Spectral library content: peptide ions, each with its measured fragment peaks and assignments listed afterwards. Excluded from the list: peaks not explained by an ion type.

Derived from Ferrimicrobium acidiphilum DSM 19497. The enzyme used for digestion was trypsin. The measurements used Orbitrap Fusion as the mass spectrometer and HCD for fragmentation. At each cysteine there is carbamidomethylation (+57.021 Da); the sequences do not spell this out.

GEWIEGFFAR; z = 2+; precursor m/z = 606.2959
120.081 [3] immonium F
159.077 [6] a2
159.092 [60] immonium W
175.119 [6] y1
187.071 [5] b2
215.138 [1] int. IE-CO
243.134 [2] int. IE
246.157 [3] y2
272.176 [17] int. WI-CO
300.170 [5] int. WI
355.141 [4] b3-H2O
373.151 [21] b3
376.198 [1] y3-NH3
393.225 [7] y3
458.241 [2] a4
486.236 [3] b4
504.751 [4] y8-NH3 2+
540.293 [5] y4
597.315 [54] y5
708.348 [8] y6-H2O
726.358 [100] y6
839.441 [53] y7
1025.520 [18] y8
Certainty: firm

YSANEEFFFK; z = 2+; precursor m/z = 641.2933
120.081 [9] immonium F
136.075 [100] immonium Y
147.113 [8] y1
159.077 [7] int. SA
223.108 [45] a2
233.092 [25] b2-H2O
244.093 [6] int. NE
251.103 [22] b2
294.182 [15] y2
304.130 [10] b3-H2O
441.251 [20] y3
588.320 [21] y4
717.370 [24] y5
828.389 [8] y6-H2O
846.414 [32] y6
960.458 [70] y7
1014.450 [5] y8-NH3
1031.484 [71] y8
1101.490 [7] y9-NH3
1118.521 [67] y9
Certainty: firm

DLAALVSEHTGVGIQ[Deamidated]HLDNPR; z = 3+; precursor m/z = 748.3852
201.123 [36] a2
229.118 [32] b2
272.174 [10] y2
300.156 [43] b3
371.193 [51] b4
376.199 [11] y6 2+
386.212 [9] y3
484.276 [35] b5
501.246 [10] y4
614.335 [9] y5
648.666 [17] y18 3+
649.005 [31] y18 3+ isotope
654.341 [9] y12 2+
722.871 [33] y13 2+
742.386 [9] p-H2O 3+
751.379 [19] y6
787.390 [14] y14 2+
787.891 [16] y14 2+ isotope
822.407 [11] y15-NH3 2+
830.909 [99] y15 2+
880.439 [100] y7
936.980 [66] y17 2+
972.500 [37] y18 2+
973.002 [59] y18 2+ isotope
1008.019 [45] y19 2+
1008.520 [72] y19 2+ isotope
1050.532 [14] y9
1206.617 [14] y11
1307.677 [15] y12
Certainty: good

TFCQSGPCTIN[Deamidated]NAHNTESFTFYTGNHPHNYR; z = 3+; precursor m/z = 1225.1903
221.129 [20] a2
452.224 [12] y3
686.340 [74] y5
703.320 [12] y11 2+
823.411 [16] y6
870.897 [15] y14 2+
871.403 [23] y14 2+ isotope
994.464 [23] y8
1042.964 [14] y17 2+
1084.461 [12] b19 2+
1095.509 [20] y9
1111.497 [28] y18 2+
1142.493 [71] y29 3+
1147.008 [23] y19 2+
1204.038 [31] y20 2+
1219.189 [22] p-H2O 3+
1219.524 [100] p-NH3 3+
1258.565 [18] y10
1259.569 [20] y10 isotope
1261.552 [37] y21 2+
1318.093 [19] y22 2+
1497.170 [63] y25 2+
1506.700 [13] y12
1516.662 [13] y26-H2O 2+
1525.677 [74] y26 2+
1560.672 [13] y27-NH3 2+
1569.191 [60] y27 2+
1624.712 [23] y28-NH3 2+
1633.215 [20] y28 2+
Certainty: good
Competing matches: TFCQSGPCTINN[Deamidated]AHNTESFTFYTGNHPHNYR (speculative)

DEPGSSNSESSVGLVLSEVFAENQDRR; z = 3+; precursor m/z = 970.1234
217.082 [3] a2
242.116 [2] int. PGS
245.079 [2] b2
329.148 [1] int. PGSS
331.222 [3] y2
486.184 [2] b5
781.899 [2] y13 2+
838.446 [1] y14 2+
866.960 [7] y15 2+
888.776 [100] y25 3+
916.478 [2] y16 2+
960.013 [2] y17 2+
960.507 [4] y17 2+ isotope
964.129 [2] p-H2O 3+
1003.527 [10] y18 2+
1068.050 [6] y19 2+
1111.567 [10] y20 2+
1168.586 [7] y21 2+
1203.610 [2] y22-NH3 2+
1212.108 [11] y22 2+
1255.615 [4] y23 2+
1256.120 [6] y23 2+ isotope
1284.134 [5] y24 2+
1332.658 [7] y25 2+
Certainty: firm